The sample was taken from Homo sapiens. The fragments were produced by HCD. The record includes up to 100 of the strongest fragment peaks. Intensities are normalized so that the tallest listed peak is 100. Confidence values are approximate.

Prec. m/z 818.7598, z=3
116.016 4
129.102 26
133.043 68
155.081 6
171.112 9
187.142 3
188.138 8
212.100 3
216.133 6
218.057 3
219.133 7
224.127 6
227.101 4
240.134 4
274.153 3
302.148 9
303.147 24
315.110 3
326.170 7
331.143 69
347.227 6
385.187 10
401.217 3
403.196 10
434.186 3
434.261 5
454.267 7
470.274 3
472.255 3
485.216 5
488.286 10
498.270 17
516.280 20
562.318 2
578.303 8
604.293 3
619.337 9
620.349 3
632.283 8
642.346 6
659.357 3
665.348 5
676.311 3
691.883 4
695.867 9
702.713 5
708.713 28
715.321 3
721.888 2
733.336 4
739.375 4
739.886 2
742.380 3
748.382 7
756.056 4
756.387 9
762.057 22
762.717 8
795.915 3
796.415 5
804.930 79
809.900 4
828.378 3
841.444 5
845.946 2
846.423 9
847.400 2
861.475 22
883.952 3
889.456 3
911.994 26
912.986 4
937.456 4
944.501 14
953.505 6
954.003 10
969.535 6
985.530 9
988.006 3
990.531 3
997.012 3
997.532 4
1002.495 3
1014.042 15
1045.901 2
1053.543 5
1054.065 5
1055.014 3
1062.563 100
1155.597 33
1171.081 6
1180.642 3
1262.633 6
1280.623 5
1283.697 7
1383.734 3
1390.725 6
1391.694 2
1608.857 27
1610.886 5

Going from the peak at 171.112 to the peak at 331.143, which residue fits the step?
Subtraction gives 160.031, which matches the residue mass of cysteine (C) with carbamidomethylation (160.031).

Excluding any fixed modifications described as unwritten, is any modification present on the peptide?
Yes, record carbamidomethylation on C3.

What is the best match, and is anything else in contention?
LGC[Carbamidomethyl]PGFTLPEVKPNPVEGGASKSL
Match probability: 99%

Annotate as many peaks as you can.
219.133 y2 | 347.227 y3 | 434.261 y4 | 562.318 y6 | 619.337 y7 | 748.382 y8 | 944.501 y10 | 1155.597 y12 | 578.303 y12(2+) | 1283.697 y13 | 642.346 y13(2+) | 691.883 y14(2+) | 1608.857 y16 | 804.930 y16(2+) | 861.475 y17(2+) | 911.994 y18(2+) | 985.530 y19(2+) | 1014.042 y20(2+) | 1062.563 y21(2+) | 708.713 y21(3+) | 762.057 y22(3+) | 1171.081 y23(2+) | 171.112 b2 | 331.143 b3 | 485.216 b5 | 632.283 b6 | 733.336 b7 | 846.423 b8 | 796.415 y16-NH3(2+) | 1054.065 y21-NH3(2+) | 715.321 b7-H2O | 1002.495 b20-NH3(2+) | 303.147 a3 | 604.293 a6 | 155.081 int PG | 188.138 int SK-CO | 212.100 int PN | 216.133 int SK | 218.057 int GC[Carbamidomethyl] | 227.101 int PE | 302.148 int PGF | 315.110 int GC[Carbamidomethyl]P | 326.170 int PEV | 403.196 int PGFT | 454.267 int PEVK | 516.280 int PGFTL | 133.043 Imm-C(cam)